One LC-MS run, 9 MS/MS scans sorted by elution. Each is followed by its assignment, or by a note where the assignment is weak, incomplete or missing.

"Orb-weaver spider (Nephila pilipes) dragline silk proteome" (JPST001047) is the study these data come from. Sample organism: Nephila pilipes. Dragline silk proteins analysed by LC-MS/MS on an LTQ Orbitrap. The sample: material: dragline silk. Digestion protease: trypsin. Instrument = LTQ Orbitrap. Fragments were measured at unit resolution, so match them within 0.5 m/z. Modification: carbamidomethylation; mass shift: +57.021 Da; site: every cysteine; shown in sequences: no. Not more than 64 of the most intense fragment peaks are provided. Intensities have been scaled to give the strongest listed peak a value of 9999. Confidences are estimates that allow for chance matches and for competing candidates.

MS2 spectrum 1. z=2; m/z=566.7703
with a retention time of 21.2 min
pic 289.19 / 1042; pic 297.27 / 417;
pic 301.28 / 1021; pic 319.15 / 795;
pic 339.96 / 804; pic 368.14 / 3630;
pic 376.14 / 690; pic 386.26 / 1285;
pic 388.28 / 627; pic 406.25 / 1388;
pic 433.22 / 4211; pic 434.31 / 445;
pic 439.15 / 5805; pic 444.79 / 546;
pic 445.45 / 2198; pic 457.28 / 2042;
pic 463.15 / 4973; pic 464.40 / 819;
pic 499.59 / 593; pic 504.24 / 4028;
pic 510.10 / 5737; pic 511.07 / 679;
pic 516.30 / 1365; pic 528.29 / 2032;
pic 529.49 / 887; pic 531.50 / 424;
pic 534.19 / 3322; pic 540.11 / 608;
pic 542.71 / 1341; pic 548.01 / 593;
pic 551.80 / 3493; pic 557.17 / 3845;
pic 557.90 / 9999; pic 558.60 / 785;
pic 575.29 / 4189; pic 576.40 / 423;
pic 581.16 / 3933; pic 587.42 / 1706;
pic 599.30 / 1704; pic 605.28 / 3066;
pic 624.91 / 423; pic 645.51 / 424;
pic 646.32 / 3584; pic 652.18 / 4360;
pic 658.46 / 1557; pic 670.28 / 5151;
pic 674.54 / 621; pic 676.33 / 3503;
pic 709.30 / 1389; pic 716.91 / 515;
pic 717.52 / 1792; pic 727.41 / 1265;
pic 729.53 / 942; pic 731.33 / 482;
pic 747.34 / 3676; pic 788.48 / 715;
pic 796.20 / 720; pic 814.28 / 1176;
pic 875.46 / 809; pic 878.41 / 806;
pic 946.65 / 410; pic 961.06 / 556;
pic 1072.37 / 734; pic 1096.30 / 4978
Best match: no reliable match

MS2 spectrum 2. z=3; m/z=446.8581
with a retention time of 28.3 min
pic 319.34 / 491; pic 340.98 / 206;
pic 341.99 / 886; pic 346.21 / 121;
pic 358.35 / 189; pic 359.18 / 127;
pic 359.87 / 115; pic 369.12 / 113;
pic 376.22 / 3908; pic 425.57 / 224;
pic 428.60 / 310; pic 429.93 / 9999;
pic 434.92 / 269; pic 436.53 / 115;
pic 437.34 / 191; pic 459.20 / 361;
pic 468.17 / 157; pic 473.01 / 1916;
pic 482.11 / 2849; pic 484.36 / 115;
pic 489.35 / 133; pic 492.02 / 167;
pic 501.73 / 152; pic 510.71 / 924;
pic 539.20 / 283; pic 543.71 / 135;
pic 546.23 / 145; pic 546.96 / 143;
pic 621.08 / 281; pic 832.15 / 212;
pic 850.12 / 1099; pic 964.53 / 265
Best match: SM[Oxidation]ADAEGDGLGGSR
Confidence: highly likely
Modifications: oxidation on M2 | Theoretical neutral mass: 1337.5518 Da | Mass error: +0.5 ppm | Intensity explained: 44% | Protein match: Uncharacterized protein (NPIL_72661, A0A8X6MMH5) | Taxon: Nephila pilipes | Order not shown by the fragments: S1-E6, G7-G9, S13-R14
Annotation:
- 376.22: y4
- 621.08: b6
- 850.12: b9
- 425.57: b9^2
- 482.11: b10^2
- 510.71: b11^2
- 539.20: b12^2
- 832.15: b9-H2O
- 473.01: b10-H2O^2

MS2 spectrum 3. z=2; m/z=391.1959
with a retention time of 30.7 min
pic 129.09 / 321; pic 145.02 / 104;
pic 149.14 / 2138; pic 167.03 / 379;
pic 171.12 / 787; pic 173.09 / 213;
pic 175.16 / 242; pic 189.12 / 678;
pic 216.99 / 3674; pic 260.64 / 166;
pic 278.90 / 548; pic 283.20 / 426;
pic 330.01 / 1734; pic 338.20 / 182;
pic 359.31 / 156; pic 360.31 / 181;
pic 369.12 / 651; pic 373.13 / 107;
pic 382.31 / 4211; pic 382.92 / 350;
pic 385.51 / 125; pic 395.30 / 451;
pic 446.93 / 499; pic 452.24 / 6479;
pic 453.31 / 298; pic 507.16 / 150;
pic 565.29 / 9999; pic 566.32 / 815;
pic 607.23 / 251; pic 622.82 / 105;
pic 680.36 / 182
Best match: TDLGGYR
Confidence: almost certain
Modifications: none | Theoretical neutral mass: 780.3766 Da | Mass error: +0.8 ppm | Intensity explained: 82% | Protein match: Major ampullate spidroin 1D variant 1 (MaSp1D1, A0A8X6QZ34) | Taxon: Nephila pilipes | Order not shown by the fragments: T1-D2
Annotation:
- 175.16: y1
- 338.20: y2
- 395.30: y3
- 452.24: y4
- 565.29: y5
- 283.20: y5^2
- 216.99: b2
- 330.01: b3
- 607.23: b6
- 369.12: b4-H2O
- 189.12: a2
- 382.31: parent-H2O^2
- 453.31: y4 M+1
- 566.32: y5 M+1

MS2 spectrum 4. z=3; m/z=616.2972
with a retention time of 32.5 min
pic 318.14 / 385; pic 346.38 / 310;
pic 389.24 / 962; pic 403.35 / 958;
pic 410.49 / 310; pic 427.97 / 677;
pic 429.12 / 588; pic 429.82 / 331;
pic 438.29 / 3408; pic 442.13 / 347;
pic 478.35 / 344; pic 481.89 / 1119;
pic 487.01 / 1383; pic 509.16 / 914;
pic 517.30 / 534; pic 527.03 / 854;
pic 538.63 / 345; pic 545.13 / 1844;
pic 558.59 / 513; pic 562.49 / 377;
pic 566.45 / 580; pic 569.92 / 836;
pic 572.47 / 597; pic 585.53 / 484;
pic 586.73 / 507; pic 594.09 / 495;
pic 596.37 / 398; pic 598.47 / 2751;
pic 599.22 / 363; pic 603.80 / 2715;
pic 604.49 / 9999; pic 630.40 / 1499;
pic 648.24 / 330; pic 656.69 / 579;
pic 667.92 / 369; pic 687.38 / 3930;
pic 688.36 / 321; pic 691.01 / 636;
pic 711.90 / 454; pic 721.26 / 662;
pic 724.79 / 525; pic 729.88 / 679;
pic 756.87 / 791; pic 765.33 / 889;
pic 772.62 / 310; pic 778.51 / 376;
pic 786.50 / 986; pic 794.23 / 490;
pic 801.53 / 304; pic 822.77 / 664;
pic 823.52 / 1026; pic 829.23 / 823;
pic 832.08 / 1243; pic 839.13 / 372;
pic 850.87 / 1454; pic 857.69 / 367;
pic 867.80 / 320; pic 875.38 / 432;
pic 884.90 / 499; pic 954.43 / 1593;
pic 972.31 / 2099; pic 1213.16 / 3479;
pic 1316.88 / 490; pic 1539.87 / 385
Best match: LATLNEENSPSSSQAGNK
Confidence: almost certain
Modifications: none | Theoretical neutral mass: 1845.8704 Da | Mass error: -0.4 ppm | Intensity explained: 44% | Protein match: Tubuliform egg casing silk strands structural domain-containing protein (NPIL_571941, A0A8X6MY14) | Taxon: Nephila pilipes | Order not shown by the fragments: L1-A2, T3-L4, E6-N8, G16-N17
Annotation:
- 318.14: y3
- 389.24: y4
- 517.30: y5
- 604.49: y6
- 346.38: y7^2
- 778.51: y8
- 875.38: y9
- 438.29: y9^2
- 481.89: y10^2
- 667.92: y13^2
- 724.79: y14^2
- 832.08: y16^2
- 972.31: b9
- 487.01: b9^2
- 729.88: b14^2
- 765.33: b15^2
- 850.87: b17^2
- 954.43: b9-H2O
- 569.92: b11-H2O^2

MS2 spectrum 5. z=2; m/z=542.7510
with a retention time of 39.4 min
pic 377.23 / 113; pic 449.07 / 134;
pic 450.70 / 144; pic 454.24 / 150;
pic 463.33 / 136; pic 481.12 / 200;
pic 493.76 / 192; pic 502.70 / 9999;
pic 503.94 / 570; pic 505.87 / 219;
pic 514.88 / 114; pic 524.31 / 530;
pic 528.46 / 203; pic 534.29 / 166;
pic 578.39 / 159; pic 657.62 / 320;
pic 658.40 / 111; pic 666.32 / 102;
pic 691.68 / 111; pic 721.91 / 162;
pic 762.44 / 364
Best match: no peptide assigned

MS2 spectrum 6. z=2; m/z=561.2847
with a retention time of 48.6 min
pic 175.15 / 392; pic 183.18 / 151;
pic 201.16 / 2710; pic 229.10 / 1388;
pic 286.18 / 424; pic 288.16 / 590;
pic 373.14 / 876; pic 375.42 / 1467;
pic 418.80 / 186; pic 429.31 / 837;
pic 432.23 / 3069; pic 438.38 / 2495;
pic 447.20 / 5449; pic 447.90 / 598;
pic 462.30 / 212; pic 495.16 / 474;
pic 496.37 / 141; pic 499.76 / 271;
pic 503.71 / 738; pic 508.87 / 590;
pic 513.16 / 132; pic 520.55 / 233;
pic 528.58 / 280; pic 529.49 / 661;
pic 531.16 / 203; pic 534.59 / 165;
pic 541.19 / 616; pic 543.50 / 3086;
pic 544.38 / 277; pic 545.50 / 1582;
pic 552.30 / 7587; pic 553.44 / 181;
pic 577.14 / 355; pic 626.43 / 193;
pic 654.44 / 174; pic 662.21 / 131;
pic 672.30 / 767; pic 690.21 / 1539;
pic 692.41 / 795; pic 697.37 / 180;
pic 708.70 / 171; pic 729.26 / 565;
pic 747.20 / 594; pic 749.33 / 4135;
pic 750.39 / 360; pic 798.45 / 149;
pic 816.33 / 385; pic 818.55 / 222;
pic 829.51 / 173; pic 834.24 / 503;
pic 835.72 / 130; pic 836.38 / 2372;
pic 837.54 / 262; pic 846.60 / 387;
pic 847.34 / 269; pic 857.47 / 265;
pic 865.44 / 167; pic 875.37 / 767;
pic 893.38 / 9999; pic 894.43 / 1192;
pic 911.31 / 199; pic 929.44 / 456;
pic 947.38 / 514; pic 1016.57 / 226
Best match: DLGSGM[Oxidation]LGSLR
Confidence: almost certain
Modifications: oxidation on M6 | Theoretical neutral mass: 1120.5547 Da | Mass error: +0.2 ppm | Intensity explained: 82% | Protein match: Uncharacterized protein (NPIL_72661, A0A8X6MMH5) | Taxon: Nephila pilipes | Order not shown by the fragments: none
Annotation:
- 175.15: y1
- 288.16: y2
- 432.23: y4
- 545.50: y5
- 692.41: y6
- 749.33: y7
- 375.42: y7^2
- 836.38: y8
- 893.38: y9
- 447.20: y9^2
- 503.71: y10^2
- 229.10: b2
- 286.18: b3
- 373.14: b4
- 577.14: b6
- 690.21: b7
- 747.20: b8
- 834.24: b9
- 947.38: b10
- 875.37: y9-H2O
- 438.38: y9-H2O^2
- 672.30: b7-H2O
- 729.26: b8-H2O
- 816.33: b9-H2O
- 929.44: b10-H2O
- 201.16: a2
- 552.30: parent-H2O^2
- 750.39: y7 M+1
- 837.54: y8 M+1
- 894.43: y9 M+1

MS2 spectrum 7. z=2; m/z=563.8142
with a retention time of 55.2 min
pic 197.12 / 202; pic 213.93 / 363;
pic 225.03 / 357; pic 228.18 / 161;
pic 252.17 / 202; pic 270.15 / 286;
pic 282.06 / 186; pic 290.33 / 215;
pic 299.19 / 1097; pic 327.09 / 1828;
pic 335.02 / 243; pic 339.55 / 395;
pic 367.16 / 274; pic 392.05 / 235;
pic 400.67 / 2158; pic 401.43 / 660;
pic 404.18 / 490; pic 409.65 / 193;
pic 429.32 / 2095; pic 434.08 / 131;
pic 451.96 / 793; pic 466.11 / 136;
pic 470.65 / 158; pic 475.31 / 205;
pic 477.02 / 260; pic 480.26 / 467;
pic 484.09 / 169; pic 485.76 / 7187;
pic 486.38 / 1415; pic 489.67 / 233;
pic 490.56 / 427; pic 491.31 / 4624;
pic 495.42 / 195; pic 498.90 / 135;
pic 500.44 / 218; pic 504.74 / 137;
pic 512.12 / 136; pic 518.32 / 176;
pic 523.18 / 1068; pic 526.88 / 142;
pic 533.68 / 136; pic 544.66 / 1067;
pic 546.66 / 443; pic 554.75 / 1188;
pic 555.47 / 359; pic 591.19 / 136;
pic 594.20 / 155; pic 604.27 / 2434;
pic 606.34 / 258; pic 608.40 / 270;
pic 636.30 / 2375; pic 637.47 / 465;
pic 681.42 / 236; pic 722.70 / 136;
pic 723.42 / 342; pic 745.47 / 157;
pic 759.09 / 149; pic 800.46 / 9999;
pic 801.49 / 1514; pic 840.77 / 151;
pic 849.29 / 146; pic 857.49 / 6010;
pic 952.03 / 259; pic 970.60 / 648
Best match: GVLGPVISNDR
Confidence: almost certain
Modifications: none | Theoretical neutral mass: 1125.6142 Da | Mass error: -0.3 ppm | Intensity explained: 79% | Protein match: Spider venom protein (NPIL_275751, A0A8X6U5C5) | Taxon: Nephila pilipes | Order not shown by the fragments: G1-V2, P5-V6, D10-R11
Annotation:
- 290.33: y2
- 404.18: y3
- 491.31: y4
- 604.27: y5
- 800.46: y7
- 400.67: y7^2
- 857.49: y8
- 429.32: y8^2
- 970.60: y9
- 485.76: y9^2
- 270.15: b3
- 327.09: b4
- 523.18: b6
- 636.30: b7
- 723.42: b8
- 252.17: b3-H2O
- 299.19: a4
- 608.40: a7
- 554.75: parent-H2O^2
- 637.47: b7 M+1
- 801.49: y7 M+1

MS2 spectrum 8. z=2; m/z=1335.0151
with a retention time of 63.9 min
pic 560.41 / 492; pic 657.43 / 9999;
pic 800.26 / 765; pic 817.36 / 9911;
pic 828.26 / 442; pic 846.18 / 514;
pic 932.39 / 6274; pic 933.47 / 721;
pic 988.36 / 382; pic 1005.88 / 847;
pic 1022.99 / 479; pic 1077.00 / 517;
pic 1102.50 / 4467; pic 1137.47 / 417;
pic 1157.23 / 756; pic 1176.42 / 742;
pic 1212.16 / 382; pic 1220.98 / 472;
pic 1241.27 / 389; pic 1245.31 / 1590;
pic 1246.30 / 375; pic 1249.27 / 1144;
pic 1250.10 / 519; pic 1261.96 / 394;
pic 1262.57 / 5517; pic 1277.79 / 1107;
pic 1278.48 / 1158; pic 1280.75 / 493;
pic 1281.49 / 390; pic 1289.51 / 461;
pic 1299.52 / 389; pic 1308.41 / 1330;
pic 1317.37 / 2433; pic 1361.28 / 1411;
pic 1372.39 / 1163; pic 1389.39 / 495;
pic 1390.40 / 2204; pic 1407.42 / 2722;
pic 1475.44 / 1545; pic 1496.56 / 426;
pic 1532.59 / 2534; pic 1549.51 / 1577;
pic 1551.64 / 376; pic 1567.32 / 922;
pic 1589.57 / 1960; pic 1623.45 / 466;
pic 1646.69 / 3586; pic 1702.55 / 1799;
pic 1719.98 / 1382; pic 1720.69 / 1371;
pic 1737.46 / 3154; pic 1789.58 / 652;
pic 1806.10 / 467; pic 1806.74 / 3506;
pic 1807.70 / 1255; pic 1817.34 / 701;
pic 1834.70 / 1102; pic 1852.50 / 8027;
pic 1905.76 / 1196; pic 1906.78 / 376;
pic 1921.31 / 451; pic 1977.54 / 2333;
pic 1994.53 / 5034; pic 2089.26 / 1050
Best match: NGGQCSCVCGGGNVCGIDCPPQCR
Confidence: almost certain
Modifications: only the fixed ones | Theoretical neutral mass: 2668.0128 Da | Mass error: +1.1 ppm | Intensity explained: 83% | Protein match: Spider silk-constituting element SpiCE-NMa2A5 (SpiCE-NMa2A5, A0A8X6USZ9) | Taxon: Nephila pilipes | Order not shown by the fragments: S6-C7, G16-I17, P21-R24
Annotation:
- 560.41: y4
- 657.43: y5
- 817.36: y6
- 932.39: y7
- 1102.50: y9
- 1262.57: y10
- 1361.28: y11
- 1475.44: y12
- 1532.59: y13
- 1589.57: y14
- 1646.69: y15
- 1806.74: y16
- 1905.76: y17
- 1077.00: y19^2
- 1157.23: y20^2
- 1220.98: y21^2
- 1249.27: y22^2
- 1278.48: y23^2
- 1137.47: b11
- 1308.41: b13
- 1407.42: b14
- 1567.32: b15
- 1737.46: b17
- 1852.50: b18
- 800.26: y6-NH3
- 1245.31: y10-NH3
- 1789.58: y16-NH3
- 1212.16: y21-H2O^2
- 846.18: b8-NH3
- 1176.42: b12-H2O
- 1389.39: b14-H2O
- 1390.40: b14-NH3
- 1549.51: b15-H2O
- 1720.69: b17-NH3
- 1834.70: b18-H2O
- 1994.53: b19-H2O
- 933.47: y7 M+1
- 1246.30: y10-NH3 M+1
- 1807.70: y16 M+1
- 1906.78: y17 M+1

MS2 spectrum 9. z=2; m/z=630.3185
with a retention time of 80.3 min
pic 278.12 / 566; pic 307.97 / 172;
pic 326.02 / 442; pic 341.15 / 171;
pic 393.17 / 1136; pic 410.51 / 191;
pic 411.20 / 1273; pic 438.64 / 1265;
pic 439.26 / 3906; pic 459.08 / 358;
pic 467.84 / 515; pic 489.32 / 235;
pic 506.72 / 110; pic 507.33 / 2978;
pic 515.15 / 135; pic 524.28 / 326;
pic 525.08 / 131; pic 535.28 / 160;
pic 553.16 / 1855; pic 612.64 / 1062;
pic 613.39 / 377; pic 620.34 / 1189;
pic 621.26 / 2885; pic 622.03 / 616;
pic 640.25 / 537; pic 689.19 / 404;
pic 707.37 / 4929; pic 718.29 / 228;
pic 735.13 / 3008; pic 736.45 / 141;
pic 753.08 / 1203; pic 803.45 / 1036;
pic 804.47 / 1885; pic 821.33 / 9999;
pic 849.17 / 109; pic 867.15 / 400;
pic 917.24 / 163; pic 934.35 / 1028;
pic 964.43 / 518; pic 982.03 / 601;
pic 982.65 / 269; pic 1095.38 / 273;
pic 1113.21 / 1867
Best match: [Gln->pyro-Glu]-QTLINSINDMK
Confidence: almost certain
Modifications: cyclisation to pyroglutamate on the N-terminus | Theoretical neutral mass: 1258.6227 Da | Mass error: -0.2 ppm | Intensity explained: 73% | Protein match: Major ampullate spidroin 3B variant 1 (MaSp3B1, A0A8X6QY90) | Taxon: Nephila pilipes | Order not shown by the fragments: Q1-T2, M10-K11
Annotation:
- 278.12: y2
- 393.17: y3
- 507.33: y4
- 620.34: y5
- 707.37: y6
- 821.33: y7
- 934.35: y8
- 467.84: y8^2
- 524.28: y9^2
- 326.02: b3
- 439.26: b4
- 553.16: b5
- 640.25: b6
- 867.15: b8
- 982.65: b9
- 489.32: y4-H2O
- 689.19: y6-H2O
- 803.45: y7-H2O
- 535.28: b5-H2O
- 964.43: b9-H2O
- 1095.38: b10-H2O
- 411.20: a4 or y7^2
- 621.26: parent-H2O^2